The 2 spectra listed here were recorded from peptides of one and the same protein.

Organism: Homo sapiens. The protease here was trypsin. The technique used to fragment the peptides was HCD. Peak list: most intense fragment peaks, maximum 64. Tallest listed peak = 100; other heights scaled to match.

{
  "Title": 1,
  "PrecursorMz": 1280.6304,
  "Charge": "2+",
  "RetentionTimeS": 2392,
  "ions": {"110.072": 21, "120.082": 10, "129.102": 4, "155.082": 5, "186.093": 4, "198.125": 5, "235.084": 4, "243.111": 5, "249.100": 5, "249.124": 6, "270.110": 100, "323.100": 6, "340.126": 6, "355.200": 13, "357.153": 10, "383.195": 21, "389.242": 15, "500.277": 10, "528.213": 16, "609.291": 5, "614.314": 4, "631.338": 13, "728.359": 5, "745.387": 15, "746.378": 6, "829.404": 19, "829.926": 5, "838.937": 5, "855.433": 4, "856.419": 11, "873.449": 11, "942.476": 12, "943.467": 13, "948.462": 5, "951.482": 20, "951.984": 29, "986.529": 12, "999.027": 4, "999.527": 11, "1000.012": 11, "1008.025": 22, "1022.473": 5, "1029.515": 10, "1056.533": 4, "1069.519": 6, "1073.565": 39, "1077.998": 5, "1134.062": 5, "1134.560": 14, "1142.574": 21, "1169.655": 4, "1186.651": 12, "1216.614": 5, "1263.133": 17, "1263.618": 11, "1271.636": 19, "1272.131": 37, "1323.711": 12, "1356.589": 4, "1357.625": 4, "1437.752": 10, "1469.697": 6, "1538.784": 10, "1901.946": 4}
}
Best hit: EFPGDLPEHTNHLSLQNNQLEK - 0.99
Fragment ions:
int PGD	270.110
y9	1073.565
prec-NH3 2+	1272.131
y16 2+ isotope	951.984
y17 2+	1008.025
int PGDL	383.195
y20 2+	1142.574
H immonium	110.072
y16 2+	951.482
prec-H2O 2+	1271.636
b5-H2O	528.213
y3	389.242
y6	745.387
y5	631.338
y16-H2O 2+	942.476
y11	1323.711
y10	1186.651
y8	986.529
y7	873.449
y7-NH3	856.419
y4-NH3	500.277
y12	1437.752
int QNN	357.153
y13	1538.784
F immonium	120.082
a2	249.124
b13-H2O	1469.697
int PGDLPE	609.291
b20-H2O 2+	1134.062
y6-NH3	728.359
b19-NH3 2+	1077.998
b9	1022.473
int PG	155.082
int QN	243.111
y14-NH3 2+	829.926
y16	1901.946
b12-H2O	1356.589
y17-H2O 2+	999.027
y9-NH3	1056.533
y5-NH3	614.314
y1-H2O	129.102
y7-H2O	855.433

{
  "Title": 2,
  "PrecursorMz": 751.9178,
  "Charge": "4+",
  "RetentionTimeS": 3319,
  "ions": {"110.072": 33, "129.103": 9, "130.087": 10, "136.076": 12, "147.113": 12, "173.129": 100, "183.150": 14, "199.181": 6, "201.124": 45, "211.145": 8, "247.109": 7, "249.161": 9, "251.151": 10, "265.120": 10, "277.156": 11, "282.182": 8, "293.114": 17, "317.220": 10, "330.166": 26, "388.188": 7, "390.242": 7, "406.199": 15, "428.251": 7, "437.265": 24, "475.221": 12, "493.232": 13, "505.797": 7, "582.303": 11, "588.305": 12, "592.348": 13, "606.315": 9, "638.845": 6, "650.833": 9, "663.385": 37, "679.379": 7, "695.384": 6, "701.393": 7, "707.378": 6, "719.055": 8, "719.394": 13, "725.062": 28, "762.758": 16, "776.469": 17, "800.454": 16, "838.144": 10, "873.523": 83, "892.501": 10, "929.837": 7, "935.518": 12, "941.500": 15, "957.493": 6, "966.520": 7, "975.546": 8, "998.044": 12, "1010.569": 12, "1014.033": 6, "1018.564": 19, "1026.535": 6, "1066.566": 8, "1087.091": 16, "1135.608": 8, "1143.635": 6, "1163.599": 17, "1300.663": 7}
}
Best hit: SLEYLLLHSNQLREQGIHPLAFQGLK - 0.99
Fragment ions:
a2	173.129
y8	873.523
b2	201.124
y6	663.385
H immonium	110.072
y19 3+	725.062
b3	330.166
y8 2+	437.265
y18 2+	1018.564
y7	776.469
int EY	293.114
y21 3+	800.454
y20 3+	762.758
y19 2+	1087.091
b16 2+	941.500
int LEY	406.199
int PL-CO	183.150
y5	592.348
b6	719.394
b4	493.232
Y immonium	136.076
b17 2+	998.044
y24 3+	935.518
b4-H2O	475.221
b5-H2O	588.305
y1	147.113
int YL	277.156
y3	317.220
y23 3+	892.501
int LH	251.151
int EY-CO	265.120
y1-NH3	130.087
y22 3+	838.144
y1-H2O	129.103
int YL-CO	249.161
b5	606.315
int PL	211.145
int PLA	282.182
b18 2+	1066.566
int LEY-H2O	388.188
y9 2+	505.797
b6-H2O	701.393
y4-NH3	428.251
y18 3+	679.379
int YLL	390.242
y20 2+	1143.635

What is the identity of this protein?
Podocan (PODN, Q7Z5L7).

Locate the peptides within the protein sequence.
EFPGDLPEHTNHLSLQNNQLEK (89-110), SLEYLLLHSNQLREQGIHPLAFQGLK (334-359).

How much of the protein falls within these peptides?
That is 48 of 613 residues, so 8%.